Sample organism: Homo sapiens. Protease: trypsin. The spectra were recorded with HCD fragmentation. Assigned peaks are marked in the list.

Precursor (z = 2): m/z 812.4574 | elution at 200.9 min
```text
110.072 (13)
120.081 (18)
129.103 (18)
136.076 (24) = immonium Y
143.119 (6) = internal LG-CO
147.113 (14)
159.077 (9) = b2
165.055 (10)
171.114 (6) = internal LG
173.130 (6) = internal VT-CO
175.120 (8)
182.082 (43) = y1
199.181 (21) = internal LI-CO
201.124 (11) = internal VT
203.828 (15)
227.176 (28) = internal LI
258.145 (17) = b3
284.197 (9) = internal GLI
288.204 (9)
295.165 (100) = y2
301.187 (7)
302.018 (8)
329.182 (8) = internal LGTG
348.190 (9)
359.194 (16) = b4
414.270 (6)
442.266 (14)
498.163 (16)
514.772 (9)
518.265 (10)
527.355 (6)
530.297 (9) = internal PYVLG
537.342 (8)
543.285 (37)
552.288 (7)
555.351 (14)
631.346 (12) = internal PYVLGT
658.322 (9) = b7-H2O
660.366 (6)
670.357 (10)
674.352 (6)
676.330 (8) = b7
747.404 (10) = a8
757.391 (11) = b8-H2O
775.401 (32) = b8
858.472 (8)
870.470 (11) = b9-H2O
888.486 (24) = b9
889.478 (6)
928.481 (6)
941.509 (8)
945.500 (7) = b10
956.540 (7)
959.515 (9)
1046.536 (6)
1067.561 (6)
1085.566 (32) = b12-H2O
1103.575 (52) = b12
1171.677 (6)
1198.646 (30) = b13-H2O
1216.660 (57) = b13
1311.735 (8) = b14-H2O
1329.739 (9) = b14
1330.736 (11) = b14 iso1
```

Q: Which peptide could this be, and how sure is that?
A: TGVTGPYVLGTGLILY
How sure: very strong, 99%

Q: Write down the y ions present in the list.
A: y1 and y2.

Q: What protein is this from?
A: ATP synthase peripheral stalk subunit b, mitochondrial (ATP5PB, P24539), residues 71 to 86.